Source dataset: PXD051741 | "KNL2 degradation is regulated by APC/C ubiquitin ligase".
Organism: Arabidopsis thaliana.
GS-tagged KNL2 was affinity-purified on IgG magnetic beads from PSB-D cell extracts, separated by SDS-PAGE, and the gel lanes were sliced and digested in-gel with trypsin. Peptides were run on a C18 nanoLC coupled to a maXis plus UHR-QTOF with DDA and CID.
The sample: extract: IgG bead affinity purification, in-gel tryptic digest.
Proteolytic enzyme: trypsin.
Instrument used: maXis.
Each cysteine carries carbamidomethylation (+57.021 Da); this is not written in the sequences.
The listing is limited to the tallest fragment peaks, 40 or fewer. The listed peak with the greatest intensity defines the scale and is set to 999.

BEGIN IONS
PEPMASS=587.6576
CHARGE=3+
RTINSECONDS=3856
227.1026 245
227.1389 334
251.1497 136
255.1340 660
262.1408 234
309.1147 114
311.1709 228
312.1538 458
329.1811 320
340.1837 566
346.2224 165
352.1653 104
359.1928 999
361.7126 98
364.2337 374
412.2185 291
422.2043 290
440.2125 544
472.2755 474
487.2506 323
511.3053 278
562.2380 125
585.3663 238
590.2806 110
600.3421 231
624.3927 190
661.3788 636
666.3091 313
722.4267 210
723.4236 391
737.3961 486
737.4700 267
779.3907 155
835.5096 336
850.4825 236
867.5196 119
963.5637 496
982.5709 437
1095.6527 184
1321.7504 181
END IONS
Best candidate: [+26.0157]-LDGQPELFIHIIPDK (90%)
Mods: an acetaldehyde adduct on the N-terminus; Calculated mass: 1759.9509 Da; Matched intensity: 75%; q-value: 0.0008; Neutral mass: 1759.951 Da
Fragment assignments:
m/z 262.1408: y2
m/z 359.1928: y3
m/z 472.2755: y4
m/z 585.3663: y5
m/z 722.4267: y6
m/z 361.7126: y6++
m/z 835.5096: y7
m/z 982.5709: y8
m/z 1095.6527: y9
m/z 1321.7504: y11
m/z 661.3788: y11++
m/z 255.1340: b2
m/z 312.1538: b3
m/z 440.2125: b4
m/z 666.3091: b6
m/z 779.3907: b7
m/z 422.2043: b4-H2O
m/z 227.1389: a2
m/z 412.2185: a4
m/z 227.1026: int. PE
m/z 251.1497: int. IH
m/z 340.1837: int. PEL
m/z 364.2337: int. IHI
m/z 511.3053: int. LFIH
m/z 600.3421: int. PELFI
m/z 737.3961: int. PELFIH